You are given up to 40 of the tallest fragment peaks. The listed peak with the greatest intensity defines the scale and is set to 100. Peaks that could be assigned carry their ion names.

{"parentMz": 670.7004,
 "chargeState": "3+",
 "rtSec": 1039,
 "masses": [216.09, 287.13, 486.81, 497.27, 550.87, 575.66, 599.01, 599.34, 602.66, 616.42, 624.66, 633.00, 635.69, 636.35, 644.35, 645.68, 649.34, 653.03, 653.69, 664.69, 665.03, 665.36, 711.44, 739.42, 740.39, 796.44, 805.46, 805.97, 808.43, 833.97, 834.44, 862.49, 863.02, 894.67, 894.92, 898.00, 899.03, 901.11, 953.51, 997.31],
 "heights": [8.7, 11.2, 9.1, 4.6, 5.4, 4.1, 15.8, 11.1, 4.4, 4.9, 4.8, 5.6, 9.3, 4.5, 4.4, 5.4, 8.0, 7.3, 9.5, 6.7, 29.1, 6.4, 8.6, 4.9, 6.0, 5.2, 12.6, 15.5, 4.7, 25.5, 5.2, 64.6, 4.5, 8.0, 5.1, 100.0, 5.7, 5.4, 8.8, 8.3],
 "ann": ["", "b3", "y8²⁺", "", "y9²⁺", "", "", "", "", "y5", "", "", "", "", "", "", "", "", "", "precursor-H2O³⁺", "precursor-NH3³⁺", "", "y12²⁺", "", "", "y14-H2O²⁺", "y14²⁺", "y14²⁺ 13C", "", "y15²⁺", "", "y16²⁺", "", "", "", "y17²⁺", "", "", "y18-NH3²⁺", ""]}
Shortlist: {"SQAGGGMSSFKTRVKSRIL": "90%"}
Modifications: none
Elemental formula: C85H148N28O26S
Calculated monoisotopic mass: 2009.0840 Da
Explained intensity: 64%
Backbone bonds with an ion: 8 of 18
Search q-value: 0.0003
Protein: Seminal vesicle secretory protein 5 (Svs5, P30933)
Precursor neutral mass: 2009.079 Da

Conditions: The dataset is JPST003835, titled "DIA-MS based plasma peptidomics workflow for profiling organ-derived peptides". The sample material stems from Mus musculus. Conditions of this sample: material: muscle; extract: endogenous peptide extract. No digest: the peptides were measured without adding a protease. The mass spectrometer was timsTOF HT.